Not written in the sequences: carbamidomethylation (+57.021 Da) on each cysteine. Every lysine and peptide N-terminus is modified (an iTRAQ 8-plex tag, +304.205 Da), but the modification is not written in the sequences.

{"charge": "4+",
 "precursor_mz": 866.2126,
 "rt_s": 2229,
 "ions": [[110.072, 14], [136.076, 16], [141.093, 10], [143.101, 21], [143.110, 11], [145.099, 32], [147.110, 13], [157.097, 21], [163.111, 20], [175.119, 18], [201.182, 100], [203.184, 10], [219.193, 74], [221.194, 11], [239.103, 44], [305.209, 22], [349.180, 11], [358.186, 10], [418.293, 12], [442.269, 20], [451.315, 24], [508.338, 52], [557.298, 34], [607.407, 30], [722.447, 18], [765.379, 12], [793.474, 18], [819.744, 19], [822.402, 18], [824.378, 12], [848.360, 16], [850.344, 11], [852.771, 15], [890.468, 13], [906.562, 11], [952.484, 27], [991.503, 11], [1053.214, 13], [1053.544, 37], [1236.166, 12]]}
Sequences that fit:
#1 HDGTYLPDEEKRDEYVLADVGK: 0.99
Mods: only the fixed ones; Theoretical neutral mass: 3460.8242 Da; Precursor mass error: -0.9 ppm; Share of listed intensity explained: 43%; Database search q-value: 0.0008; Protein: protein-glutamine gamma-glutamyltransferase (B6CGM1); Precursor neutral mass: 3460.821 Da
Explained peaks:
m/z 110.072: imm(H)
m/z 136.076: imm(Y)
m/z 157.097: int. VG
m/z 349.180: b4-H2O^2
m/z 358.186: b4^2
m/z 442.269: b1
m/z 451.315: y1
m/z 508.338: y2
m/z 557.298: b2
m/z 607.407: y3
m/z 722.447: y4
m/z 765.379: b14^3
m/z 793.474: y5
m/z 819.744: b15^3
m/z 852.771: b16^3
m/z 890.468: b17^3
m/z 906.562: y6
m/z 952.484: b19^3
m/z 991.503: b6
m/z 1236.166: y16^2

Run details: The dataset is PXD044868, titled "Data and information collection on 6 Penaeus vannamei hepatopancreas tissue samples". This one is from Penaeus vannamei. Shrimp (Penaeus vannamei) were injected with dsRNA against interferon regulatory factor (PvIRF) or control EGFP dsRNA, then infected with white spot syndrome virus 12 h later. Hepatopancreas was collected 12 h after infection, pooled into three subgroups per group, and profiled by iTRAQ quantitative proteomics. Experimental condition: material: hepatopancreas; treatment: white spot syndrome virus infection; time: 12 h post infection. Proteins were cut into peptides with trypsin. Acquired on Q Exactive HF.